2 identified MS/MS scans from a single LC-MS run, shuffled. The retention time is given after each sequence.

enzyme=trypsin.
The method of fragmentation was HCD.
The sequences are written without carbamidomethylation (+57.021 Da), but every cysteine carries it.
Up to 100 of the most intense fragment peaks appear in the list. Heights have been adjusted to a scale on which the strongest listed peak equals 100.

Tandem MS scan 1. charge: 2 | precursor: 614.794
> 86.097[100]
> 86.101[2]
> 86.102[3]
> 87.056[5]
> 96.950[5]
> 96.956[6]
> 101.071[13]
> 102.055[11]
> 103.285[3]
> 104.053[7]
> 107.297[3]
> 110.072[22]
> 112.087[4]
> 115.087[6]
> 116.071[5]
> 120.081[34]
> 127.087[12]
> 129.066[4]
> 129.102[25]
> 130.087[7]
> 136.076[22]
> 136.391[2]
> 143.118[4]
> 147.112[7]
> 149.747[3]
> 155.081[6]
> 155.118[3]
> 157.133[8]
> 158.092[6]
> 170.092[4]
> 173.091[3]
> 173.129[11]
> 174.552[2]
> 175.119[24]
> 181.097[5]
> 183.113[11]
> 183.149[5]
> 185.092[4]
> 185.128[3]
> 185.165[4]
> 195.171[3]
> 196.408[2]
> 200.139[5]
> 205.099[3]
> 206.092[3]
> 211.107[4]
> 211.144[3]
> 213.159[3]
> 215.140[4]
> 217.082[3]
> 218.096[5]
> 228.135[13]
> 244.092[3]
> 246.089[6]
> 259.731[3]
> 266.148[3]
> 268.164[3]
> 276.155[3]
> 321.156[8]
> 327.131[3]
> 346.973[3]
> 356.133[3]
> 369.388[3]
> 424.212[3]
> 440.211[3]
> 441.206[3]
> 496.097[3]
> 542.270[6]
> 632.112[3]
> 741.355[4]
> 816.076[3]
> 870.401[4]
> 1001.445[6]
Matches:
- INMEQAGFYR (prob. 0.99)
Fragment ions: 86.10 L/I immonium, 120.08 F immonium, 175.12 y1+, 136.08 Y immonium, 101.07 Q immonium, 228.14 b2+, 102.06 E immonium, 321.16 y2-NH3+, 104.05 M immonium, 158.09 y1-NH3+, 246.09 int NM, 542.27 y4+, 1001.45 y8+, 87.06 N immonium, 218.10 int NM-CO, 200.14 a2+, 741.36 y6+, 129.07 int AG, 870.40 y7+, 112.09 R-NH3 immonium, 211.11 b2-NH3+
tR = 34.6 min

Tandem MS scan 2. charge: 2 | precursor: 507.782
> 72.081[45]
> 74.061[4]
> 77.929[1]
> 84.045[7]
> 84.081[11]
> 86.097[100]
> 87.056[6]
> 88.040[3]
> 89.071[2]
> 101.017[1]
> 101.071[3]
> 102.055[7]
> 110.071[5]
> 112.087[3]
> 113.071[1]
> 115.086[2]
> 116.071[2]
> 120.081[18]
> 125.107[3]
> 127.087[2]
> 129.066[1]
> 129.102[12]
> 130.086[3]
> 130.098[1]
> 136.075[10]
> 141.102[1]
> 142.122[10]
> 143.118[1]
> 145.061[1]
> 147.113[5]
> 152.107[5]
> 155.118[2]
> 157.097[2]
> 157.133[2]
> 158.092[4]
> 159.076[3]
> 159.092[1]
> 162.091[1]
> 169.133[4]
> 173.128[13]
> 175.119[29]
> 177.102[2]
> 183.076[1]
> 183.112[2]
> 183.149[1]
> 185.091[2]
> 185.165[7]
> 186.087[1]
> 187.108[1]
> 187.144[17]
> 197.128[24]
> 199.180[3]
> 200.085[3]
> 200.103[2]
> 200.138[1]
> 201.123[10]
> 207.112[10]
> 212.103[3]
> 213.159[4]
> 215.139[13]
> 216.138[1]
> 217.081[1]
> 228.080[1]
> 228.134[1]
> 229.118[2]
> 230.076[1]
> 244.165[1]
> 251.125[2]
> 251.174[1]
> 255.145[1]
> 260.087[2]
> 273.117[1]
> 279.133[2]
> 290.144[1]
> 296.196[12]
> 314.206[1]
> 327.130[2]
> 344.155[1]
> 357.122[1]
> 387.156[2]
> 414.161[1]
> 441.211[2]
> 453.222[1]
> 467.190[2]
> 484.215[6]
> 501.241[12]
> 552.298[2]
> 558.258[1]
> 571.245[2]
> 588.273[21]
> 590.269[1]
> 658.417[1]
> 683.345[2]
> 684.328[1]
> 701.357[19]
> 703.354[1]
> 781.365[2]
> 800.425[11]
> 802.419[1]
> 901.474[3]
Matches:
- LTVLSPNDR (prob. 0.99)
Fragment ions: 86.10 L/I immonium, 72.08 V immonium, 175.12 y1+, 197.13 b2-H2O+, 588.27 y5+, 701.36 y6+, 187.14 a2+, 173.13 int TV-CO, 215.14 b2+, 296.20 b3-H2O+, 501.24 y4+, 800.43 y7+, 201.12 int TV, 185.17 int VL-CO, 484.22 y4-NH3+, 87.06 N immonium, 74.06 T immonium, 158.09 y1-NH3+, 213.16 int VL, 212.10 int PN, 112.09 R-NH3 immonium, 88.04 D immonium, 901.47 y8+, 183.11 int TV-H2O, 251.13 y4++, 185.09 int SP, 157.10 int SP-CO, 327.13 int PND, 683.35 y6-H2O+, 571.25 y5-NH3+, 273.12 y2-NH3+, 314.21 b3+, 230.08 int ND, 290.14 y2+, 414.16 int SPND, 684.33 y6-NH3+
tR = 39.1 min